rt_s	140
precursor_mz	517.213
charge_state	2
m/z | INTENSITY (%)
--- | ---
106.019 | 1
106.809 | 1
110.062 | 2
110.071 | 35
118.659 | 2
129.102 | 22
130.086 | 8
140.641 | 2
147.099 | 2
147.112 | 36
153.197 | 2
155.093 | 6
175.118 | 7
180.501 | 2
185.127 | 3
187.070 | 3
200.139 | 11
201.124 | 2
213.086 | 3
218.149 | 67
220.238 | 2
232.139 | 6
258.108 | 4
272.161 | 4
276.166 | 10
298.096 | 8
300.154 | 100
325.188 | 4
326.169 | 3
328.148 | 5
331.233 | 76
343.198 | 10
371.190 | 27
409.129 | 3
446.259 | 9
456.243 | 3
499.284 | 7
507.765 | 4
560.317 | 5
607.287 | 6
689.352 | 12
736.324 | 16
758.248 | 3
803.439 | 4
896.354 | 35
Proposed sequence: HC[Carbamidomethyl]EAMETR - secure
Formula: C39H64N14O15S2; Calculated monoisotopic mass: 1032.4117 Da; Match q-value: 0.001; Residues the ladder does not order: A4-E6
Peak labels: 110.071 H immonium | 175.118 y1 | 276.166 y2 | 298.096 b2 | 409.129 b3-H2O | 607.287 y5 | 736.324 y6 | 758.248 b6 | 896.354 y7

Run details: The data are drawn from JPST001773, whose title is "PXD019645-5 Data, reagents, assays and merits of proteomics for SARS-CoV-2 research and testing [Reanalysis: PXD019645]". Protein cleavage by trypsin. Tandem mass spectra were obtained on Orbitrap Fusion Lumos.